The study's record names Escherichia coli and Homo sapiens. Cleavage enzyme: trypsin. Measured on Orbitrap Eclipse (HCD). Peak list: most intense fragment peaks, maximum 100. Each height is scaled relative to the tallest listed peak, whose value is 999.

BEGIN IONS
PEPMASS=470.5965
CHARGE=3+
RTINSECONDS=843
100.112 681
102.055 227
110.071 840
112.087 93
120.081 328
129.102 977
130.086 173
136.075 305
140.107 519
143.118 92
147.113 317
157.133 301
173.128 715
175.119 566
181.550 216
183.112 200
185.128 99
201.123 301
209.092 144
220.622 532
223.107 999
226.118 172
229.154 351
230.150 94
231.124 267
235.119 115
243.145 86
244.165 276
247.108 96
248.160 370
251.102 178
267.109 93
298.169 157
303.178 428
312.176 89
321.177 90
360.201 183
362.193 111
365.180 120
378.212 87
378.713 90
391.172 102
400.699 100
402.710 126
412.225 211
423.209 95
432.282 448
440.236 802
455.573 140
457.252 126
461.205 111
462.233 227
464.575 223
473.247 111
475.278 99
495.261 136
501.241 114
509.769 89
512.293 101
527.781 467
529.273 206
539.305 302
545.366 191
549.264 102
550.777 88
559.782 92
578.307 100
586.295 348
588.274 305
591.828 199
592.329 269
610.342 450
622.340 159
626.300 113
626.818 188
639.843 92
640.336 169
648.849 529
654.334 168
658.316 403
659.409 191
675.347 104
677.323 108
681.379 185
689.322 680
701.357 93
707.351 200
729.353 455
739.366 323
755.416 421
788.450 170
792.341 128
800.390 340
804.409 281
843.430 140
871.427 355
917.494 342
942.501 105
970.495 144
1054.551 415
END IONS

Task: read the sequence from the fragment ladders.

The precursor at m/z 470.5965 with charge 3+ has a neutral mass of 1408.768 Da.

In the y series, reading runs from the C-terminus and begins at water plus a proton (19.018):
y1 147.113: +128.095 = K
y2 248.160: +101.047 = T
y(n) 432.282: +184.122 = possibly A + L/I
y(n) 545.366: +113.084 = L/I
y(n) 659.409: +114.043 = N
y(n) 788.450: +129.041 = E
y(n) 917.494: +129.044 = E
y(n) 1054.551: +137.057 = H
Between the last y ion and the whole peptide (MH+): 355.22 = an unread stretch

These steps get as far as {355.22}HEENL{184.122}TK, leaving the gaps open. I and L are not distinguished.

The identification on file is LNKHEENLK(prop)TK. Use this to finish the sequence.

Gap 355.22 -> LNK (355.222)
Gap 184.122 -> K(prop) (184.121)
The whole peptide comes to 1408.767 Da, against 1408.768 measured.

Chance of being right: 0.90
Identified fragments: {"imm. E": 102.055, "imm. H": 110.071, "y(1)-18": 129.102, "y(1)-17": 130.086, "y(1)": 147.113, "y(2)-18": 230.150, "y(2)": 248.160, "y(3)": 432.282, "b(4)-18": 475.278, "y(8)^2": 527.781, "y(4)": 545.366, "y(9)^2": 591.828, "y(9)^2 M+1": 592.329, "y(10)-18^2": 639.843, "y(10)-17^2": 640.336, "y(10)^2": 648.849, "y(5)": 659.409, "y(6)": 788.450, "y(7)": 917.494, "y(8)": 1054.551}